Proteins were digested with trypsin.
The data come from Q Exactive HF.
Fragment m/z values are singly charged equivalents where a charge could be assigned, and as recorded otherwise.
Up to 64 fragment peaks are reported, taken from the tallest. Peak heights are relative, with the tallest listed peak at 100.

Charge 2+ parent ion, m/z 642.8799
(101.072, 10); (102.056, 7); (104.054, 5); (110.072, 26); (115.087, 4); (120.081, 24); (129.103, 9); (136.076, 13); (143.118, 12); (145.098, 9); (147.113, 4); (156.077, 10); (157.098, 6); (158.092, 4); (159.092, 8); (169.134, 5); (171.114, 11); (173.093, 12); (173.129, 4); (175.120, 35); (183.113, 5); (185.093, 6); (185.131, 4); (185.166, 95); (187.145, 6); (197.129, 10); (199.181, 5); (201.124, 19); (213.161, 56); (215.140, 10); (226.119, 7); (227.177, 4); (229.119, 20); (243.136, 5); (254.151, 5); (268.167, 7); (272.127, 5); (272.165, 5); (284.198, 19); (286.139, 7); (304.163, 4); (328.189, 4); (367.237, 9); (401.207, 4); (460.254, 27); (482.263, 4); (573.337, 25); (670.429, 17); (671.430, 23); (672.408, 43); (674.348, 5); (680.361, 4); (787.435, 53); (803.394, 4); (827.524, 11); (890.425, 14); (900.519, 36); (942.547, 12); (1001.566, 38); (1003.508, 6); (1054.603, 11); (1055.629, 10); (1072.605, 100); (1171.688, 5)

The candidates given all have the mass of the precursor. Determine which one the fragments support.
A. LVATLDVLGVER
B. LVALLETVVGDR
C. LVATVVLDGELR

Option A, LVATLDVLGVER. Looking at matched b and y ions, we get 11 for A, 6 for B and 7 for C.

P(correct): 99%
Ion assignments:
102.056  imm(E)
129.103  int(GV-CO)
143.118  int(VA-CO)
145.098  int(AT-CO)
157.098  int(GV)
158.092  y(1)-NH3
171.114  int(VA)
173.093  int(AT)
175.120  y(1)
185.166  a(2)
187.145  int(TL-CO)
197.129  int(TL-H2O)
201.124  int(LD-CO)
213.161  b(2)
215.140  int(TL)
229.119  int(LD)
284.198  b(3)
286.139  int(GVE)
304.163  y(2)
328.189  int(LDV)
367.237  b(4)-H2O
401.207  int(ATLD)
460.254  y(4)
573.337  y(5)
672.408  y(6)
787.435  y(7)
900.519  y(8)
1001.566  y(9)
1054.603  y(10)-H2O
1072.605  y(10)